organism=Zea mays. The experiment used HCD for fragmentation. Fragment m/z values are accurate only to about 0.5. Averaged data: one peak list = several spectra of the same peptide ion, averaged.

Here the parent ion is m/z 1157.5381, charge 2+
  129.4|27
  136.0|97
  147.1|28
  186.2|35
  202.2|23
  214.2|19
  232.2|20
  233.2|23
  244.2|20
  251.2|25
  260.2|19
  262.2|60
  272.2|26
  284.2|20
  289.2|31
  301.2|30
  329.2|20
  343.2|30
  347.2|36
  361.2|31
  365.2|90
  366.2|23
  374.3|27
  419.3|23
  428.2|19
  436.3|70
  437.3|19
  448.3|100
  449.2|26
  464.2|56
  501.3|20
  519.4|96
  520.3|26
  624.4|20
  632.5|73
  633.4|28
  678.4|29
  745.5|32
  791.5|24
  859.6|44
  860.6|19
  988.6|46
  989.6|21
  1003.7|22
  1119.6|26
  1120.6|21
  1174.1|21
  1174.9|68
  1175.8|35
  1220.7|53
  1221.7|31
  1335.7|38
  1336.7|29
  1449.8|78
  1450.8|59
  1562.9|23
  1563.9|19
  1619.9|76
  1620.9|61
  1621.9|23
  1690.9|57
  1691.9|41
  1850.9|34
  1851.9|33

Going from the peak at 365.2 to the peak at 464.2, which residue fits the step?
Peak-to-peak difference 99.0; matches valine (V), residue mass 99.1.

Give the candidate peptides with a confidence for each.
YSNVC(+57.02)AGLNDTMENLLASVDK
ID confidence: 99%
Competing matches: nothing close

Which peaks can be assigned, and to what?
147.1 = y1+; 233.2 = b2-H2O+; 244.2 = y2-H2O+; 251.2 = b2+; 262.2 = y2+; 347.2 = b3-H2O+; 361.2 = y3+; 365.2 = b3+; 366.2 = b3+ 13C; 436.3 = a4+; 448.3 = y4+; 449.2 = y4+ 13C; 464.2 = b4+; 501.3 = y5-H2O+; 519.4 = y5+; 520.3 = y5+ 13C; 624.4 = b5+; 632.5 = y6+; 633.4 = y6+ 13C; 678.4 = b6-NH3+; 745.5 = y7+; 859.6 = y8+; 860.6 = y8+ 13C; 988.6 = y9+; 989.6 = y9+ 13C; 1119.6 = y10+; 1120.6 = y10+ 13C; 1220.7 = y11+; 1221.7 = y11+ 13C; 1335.7 = y12+; 1336.7 = y12+ 13C; 1449.8 = y13+; 1450.8 = y13+ 13C; 1562.9 = y14+; 1563.9 = y14+ 13C; 1619.9 = y15+; 1620.9 = y15+ 13C; 1690.9 = y16+; 1691.9 = y16+ 13C; 1850.9 = y17+; 1851.9 = y17+ 13C

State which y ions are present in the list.
y1, y2, y3, y4, y5, y6, y7, y8, y9, y10, y11, y12, y13, y14, y15, y16 and y17.

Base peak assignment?
The peak at m/z 448.3 is the ion y4+, which here means the last 4 residues (SVDK), charge 1+.

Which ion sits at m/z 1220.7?
At m/z 1220.7 the ion is y11+, which denotes the last 11 residues (TMENLLASVDK), charge 1+.

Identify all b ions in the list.
b2, b3, b4 and b5.